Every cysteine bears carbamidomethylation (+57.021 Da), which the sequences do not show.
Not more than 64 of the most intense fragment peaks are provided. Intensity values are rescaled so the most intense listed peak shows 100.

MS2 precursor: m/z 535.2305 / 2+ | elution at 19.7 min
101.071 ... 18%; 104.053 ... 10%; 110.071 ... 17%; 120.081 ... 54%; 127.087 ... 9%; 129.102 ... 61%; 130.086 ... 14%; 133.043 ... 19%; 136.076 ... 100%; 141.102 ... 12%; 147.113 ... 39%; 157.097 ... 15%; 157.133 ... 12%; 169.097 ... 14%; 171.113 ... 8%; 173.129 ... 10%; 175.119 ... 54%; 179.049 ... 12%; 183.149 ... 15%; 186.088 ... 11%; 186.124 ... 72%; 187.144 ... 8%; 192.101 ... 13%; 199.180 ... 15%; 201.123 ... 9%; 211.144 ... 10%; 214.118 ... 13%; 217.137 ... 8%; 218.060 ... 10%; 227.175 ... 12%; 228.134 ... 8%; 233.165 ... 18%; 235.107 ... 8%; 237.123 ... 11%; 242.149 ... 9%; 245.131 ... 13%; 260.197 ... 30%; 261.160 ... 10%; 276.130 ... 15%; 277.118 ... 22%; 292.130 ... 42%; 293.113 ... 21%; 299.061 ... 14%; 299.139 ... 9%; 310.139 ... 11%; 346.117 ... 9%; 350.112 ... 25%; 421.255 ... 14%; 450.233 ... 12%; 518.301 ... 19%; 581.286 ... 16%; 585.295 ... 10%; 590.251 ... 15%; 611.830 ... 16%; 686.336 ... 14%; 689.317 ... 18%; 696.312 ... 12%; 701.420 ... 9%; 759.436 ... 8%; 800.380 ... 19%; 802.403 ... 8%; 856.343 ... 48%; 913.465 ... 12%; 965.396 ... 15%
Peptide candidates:
* NVCDCFVR (0.99)
PTMs: only the fixed ones | Elemental formula: C43H68N14O14S2 | Precursor error: -1.5 ppm | Matched intensity: 25% | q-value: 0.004 | Neutral mass: 1068.446 Da | Termini: one end was not made by the enzyme
Fragment ions: 120.081: imm F, 133.043: imm C(cam), 175.119: y1+, 186.124: a2+, 214.118: b2+, 421.255: y3+, 581.286: y4+, 696.312: y5+, 856.343: y6+

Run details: The sample was prepared from Arabidopsis thaliana. Experimental condition: material: anthers; time: flower stage 12-15; genotype: QQS overexpression (35S:QQS-Flag); extract: anti-FLAG immunoprecipitation. The digesting enzyme was trypsin. The instrument was LTQ, and the fragmentation method was HCD.